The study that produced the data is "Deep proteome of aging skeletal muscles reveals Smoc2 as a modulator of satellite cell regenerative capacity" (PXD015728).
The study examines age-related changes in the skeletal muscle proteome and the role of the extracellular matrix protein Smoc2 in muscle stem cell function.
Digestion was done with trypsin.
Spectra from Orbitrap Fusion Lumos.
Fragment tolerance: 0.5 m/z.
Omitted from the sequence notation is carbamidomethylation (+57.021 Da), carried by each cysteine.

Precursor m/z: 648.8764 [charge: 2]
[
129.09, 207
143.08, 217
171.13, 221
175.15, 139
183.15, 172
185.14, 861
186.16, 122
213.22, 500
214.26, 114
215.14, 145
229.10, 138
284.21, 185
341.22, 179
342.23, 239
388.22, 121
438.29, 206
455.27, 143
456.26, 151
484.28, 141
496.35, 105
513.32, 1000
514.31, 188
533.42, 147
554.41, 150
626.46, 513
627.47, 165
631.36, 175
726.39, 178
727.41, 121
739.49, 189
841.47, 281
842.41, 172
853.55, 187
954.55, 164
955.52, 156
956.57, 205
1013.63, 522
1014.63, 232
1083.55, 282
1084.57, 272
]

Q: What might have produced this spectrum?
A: {"LLGCNIIPLQR": "probable"}

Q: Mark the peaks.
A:
  175.15 y1
  284.21 b3
  496.35 y4-NH3
  513.32 y4
  514.31 y4 13C
  626.46 y5
  627.47 y5 13C
  739.49 y6
  853.55 y7
  1013.63 y8
  1014.63 y8 13C

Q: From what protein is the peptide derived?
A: 26S proteasome non-ATPase regulatory subunit 9 (PSMD9, O00233), residues 213 to 223.